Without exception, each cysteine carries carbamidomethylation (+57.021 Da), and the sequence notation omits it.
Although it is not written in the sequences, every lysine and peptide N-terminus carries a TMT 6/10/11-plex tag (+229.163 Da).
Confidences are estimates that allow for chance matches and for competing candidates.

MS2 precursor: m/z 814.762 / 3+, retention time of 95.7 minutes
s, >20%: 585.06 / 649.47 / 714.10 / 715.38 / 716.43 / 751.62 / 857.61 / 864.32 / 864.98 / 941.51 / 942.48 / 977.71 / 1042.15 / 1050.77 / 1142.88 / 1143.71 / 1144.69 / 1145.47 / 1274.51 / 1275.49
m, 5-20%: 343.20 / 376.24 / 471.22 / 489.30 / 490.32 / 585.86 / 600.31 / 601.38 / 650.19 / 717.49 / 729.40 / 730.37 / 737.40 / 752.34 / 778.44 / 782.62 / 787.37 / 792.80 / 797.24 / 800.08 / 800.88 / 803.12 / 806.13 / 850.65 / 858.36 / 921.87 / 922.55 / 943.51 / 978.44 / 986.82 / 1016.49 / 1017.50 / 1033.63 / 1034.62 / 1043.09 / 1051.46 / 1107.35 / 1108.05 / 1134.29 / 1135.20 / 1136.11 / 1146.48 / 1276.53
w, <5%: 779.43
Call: LQEETGEEEARPEPELK
Estimated confidence: 0.99
Modified residues: only the fixed ones | Monoisotopic mass: 2441.2691 Da | Source protein: Chloride intracellular channel protein 6 (Clic6, Q8BHB9)
Fragment annotation: 343.20 [b1], 376.24 [y1], 489.30 [y2], 490.32 [y2 iso1], 585.06 [y8^2], 600.31 [b3], 649.47 [y9^2], 714.10 [y10^2], 715.38 [y4], 716.43 [y4 iso1], 729.40 [b4], 730.37 [b4 iso1], 751.62 [b11^2], 778.44 [y11^2], 800.08 [b12^2], 857.61 [y13^2], 864.32 [b13^2], 921.87 [y14^2], 941.51 [y6], 942.48 [y6 iso1], 977.71 [b15^2 or y15-H2O^2], 986.82 [y15^2], 1016.49 [b7], 1017.50 [b7 iso1], 1050.77 [y16^2], 1274.51 [b9]

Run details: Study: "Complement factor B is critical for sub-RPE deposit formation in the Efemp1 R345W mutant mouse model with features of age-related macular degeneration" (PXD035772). Origin (species): Mus musculus. Protease for the digest: trypsin. Spectra were acquired by CID fragmentation; the instrument was Orbitrap Fusion Lumos. Low-resolution MS/MS; allow 0.5 m/z on fragment masses.